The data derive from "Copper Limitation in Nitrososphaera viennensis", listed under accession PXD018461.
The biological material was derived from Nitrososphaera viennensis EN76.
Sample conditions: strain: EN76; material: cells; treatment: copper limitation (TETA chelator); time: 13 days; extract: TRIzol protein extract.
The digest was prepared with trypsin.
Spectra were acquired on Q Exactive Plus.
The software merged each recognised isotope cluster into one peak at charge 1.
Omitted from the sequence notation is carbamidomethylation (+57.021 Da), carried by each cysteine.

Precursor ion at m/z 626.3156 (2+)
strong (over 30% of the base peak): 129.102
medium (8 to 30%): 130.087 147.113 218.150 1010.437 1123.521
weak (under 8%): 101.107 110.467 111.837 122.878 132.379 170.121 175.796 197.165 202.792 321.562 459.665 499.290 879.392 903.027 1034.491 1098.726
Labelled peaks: 101.107 a1, 129.102 y1-H2O, 130.087 y1-NH3, 147.113 y1, 218.150 y2, 879.392 y8, 1010.437 y9, 1034.491 b9, 1123.521 y10
Suggested sequence: KLMADCMALAK
Confidence in the match: firm
Mods: only the fixed ones | Formula: C52H94N14O15S3 | Explained intensity: 78% | Backbone bonds with an ion: 5 of 10 | Protein match: 3-hydroxybutyryl-CoA dehydratase (NVIE_008340, A0A060HPB6) | Protein positions: 218-228 | Neutral mass: 1250.617 Da